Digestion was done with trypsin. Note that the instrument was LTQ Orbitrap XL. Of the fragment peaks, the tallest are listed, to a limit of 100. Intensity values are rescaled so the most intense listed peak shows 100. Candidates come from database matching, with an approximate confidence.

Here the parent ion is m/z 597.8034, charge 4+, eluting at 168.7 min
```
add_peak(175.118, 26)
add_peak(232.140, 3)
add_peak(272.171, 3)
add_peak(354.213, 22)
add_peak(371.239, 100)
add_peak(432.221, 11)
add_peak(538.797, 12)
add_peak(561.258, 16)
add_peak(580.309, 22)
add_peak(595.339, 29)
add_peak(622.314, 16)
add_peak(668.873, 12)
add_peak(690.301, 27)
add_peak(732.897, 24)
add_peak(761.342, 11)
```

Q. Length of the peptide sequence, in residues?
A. Residue count: 21.

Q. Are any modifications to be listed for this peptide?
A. No, none to report.

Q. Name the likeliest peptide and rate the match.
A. VVSAHRTPDLLFQYAEEAEGR [near certain]

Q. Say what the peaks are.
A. 595.339 b11++, 690.301 y6, 175.118 y1, 732.897 b13++, 561.258 y5, 538.797 b10++, 668.873 b12++, 761.342 y7, 432.221 y4, 232.140 y2

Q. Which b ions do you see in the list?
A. b10, b11, b12 and b13.